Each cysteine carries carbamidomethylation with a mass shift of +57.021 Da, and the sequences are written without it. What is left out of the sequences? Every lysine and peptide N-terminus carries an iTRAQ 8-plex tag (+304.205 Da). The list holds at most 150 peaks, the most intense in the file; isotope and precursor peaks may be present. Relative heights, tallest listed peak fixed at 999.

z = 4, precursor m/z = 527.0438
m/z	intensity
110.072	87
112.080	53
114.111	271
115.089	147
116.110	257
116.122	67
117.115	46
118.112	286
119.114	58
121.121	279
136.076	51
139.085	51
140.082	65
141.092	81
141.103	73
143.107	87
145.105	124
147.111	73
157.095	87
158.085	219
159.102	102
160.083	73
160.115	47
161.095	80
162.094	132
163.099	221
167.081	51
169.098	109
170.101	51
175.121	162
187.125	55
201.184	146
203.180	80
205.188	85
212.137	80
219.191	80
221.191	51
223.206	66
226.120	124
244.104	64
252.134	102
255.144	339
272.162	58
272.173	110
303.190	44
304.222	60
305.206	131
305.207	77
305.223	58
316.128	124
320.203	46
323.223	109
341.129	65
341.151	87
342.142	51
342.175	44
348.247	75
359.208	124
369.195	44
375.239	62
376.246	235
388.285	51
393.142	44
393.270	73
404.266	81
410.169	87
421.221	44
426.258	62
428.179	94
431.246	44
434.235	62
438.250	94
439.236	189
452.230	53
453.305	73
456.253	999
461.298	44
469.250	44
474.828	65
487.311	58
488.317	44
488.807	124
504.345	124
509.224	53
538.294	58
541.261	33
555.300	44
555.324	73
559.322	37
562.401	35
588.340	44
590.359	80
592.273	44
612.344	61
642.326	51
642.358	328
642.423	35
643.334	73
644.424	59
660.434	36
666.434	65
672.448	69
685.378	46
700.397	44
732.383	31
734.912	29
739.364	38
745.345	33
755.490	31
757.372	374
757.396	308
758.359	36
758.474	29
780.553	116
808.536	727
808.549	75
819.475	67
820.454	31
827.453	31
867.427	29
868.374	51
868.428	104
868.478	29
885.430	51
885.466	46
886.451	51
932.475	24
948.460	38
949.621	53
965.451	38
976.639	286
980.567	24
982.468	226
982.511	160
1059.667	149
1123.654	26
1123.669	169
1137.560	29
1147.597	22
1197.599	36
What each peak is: y1 = 175.121, y2 = 272.173, y3 = 359.208, y4 = 456.253, y5 = 555.324, y6 = 642.358, y7 = 757.396, y8 = 885.430, y9 = 982.511, b1 = 376.246, b2 = 808.549, b3(2+) = 453.305, b4 = 976.639, b5 = 1123.669, y2-NH3 = 255.144, y3-NH3 = 342.175, y4-H2O = 438.250, y4-NH3 = 439.236, y5-NH3 = 538.294, y7-H2O = 739.364, y8-H2O = 867.427, y8-NH3 = 868.428, y9-NH3 = 965.451, y11-NH3(2+) = 592.273, a2 = 780.553, internal PQDS = 428.179, tag reporter = 114.111, tag reporter = 116.110, tag reporter = 116.122, tag reporter = 117.115, tag reporter = 118.112, tag reporter = 119.114, tag reporter = 121.121
Sequence: AKPAM[+15.9949]PQDSVPSPR
How sure: 0.99
Calculated mass: 2104.1560 Da; Share of listed intensity explained: 40%; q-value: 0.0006; Neutral mass: 2104.146 Da

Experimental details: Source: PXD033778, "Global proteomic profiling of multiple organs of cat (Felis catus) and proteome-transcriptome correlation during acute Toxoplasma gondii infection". Organism(s): Felis catus. Conditions of this sample: time: 7 days post-infection. The protease used was trypsin. Run on TripleTOF 5600.